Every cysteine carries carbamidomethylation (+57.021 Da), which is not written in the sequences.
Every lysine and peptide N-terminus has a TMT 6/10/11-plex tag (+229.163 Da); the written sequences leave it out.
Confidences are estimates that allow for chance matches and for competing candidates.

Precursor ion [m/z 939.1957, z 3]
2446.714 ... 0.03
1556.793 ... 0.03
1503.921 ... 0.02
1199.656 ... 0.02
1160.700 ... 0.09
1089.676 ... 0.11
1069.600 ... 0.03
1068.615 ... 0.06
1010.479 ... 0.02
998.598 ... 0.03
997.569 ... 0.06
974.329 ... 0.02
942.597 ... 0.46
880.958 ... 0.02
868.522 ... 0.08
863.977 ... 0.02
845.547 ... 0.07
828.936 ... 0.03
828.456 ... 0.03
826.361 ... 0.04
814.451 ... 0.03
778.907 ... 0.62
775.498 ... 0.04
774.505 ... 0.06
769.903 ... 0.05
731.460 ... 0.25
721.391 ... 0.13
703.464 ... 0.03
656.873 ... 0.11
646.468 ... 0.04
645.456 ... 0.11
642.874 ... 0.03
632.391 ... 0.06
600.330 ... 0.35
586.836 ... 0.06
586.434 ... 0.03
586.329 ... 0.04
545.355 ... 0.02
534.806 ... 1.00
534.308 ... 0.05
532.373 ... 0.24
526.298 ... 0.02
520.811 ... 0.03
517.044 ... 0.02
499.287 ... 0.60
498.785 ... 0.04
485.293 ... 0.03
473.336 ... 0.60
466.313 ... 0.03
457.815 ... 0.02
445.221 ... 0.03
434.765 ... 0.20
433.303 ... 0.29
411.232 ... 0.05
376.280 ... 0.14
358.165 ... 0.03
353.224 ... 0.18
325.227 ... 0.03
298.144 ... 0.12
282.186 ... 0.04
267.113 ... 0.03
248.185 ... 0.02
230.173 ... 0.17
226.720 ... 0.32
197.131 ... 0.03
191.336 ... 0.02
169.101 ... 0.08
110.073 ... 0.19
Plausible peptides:
  TLTSVHEAMLEDVAFPAEIVGK [secure]
PTMs: only the fixed ones | Elemental formula: C121[13C]8H209N27[15N]2O38S | Precursor mass error: +14.5 ppm | Backbone bonds with an ion: 19 of 21 | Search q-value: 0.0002 | Precursor neutral mass: 2814.565 Da | Order not fixed by the main ion series: T1-T3
Fragment annotation: 110.073: Imm-H | 169.101: internal PA | 230.173: whole tag | 267.113: internal HE | 298.144: internal PAE | 358.165: internal LED | 376.280: y1 | 411.232: internal PAEI | 433.303: y2 | 434.765: b6²⁺ | 445.221: internal EAML | 499.287: b7²⁺ | 532.373: y3 | 534.806: b8²⁺ | 545.355: b3 | 600.330: b9²⁺ | 632.391: b4 | 645.456: y4 | 646.468: y4 iso1 | 656.873: b10²⁺ | 703.464: a5 | 721.391: b11²⁺ | 731.460: b5 | 769.903: b12-H2O²⁺ | 774.505: y5 | 775.498: y5 iso1 | 778.907: b12²⁺ | 828.456: b13²⁺ | 845.547: y6 | 868.522: b6 | 942.597: y7 | 997.569: b7 | 1068.615: b8 | 1069.600: b8 iso1 | 1089.676: y8 | 1160.700: y9 | 1199.656: b9 | 1556.793: b12

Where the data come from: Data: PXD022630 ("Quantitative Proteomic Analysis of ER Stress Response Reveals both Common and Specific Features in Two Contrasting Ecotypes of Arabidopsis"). The sample was taken from Arabidopsis thaliana. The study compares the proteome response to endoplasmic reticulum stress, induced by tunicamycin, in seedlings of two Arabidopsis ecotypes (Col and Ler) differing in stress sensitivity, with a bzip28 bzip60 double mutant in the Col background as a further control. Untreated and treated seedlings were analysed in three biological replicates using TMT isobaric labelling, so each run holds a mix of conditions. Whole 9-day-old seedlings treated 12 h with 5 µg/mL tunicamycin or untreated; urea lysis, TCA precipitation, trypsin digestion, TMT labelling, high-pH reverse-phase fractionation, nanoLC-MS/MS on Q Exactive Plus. Conditions of this sample: material: whole seedlings. The proteins underwent trypsin digestion. Fragmentation was carried out by HCD.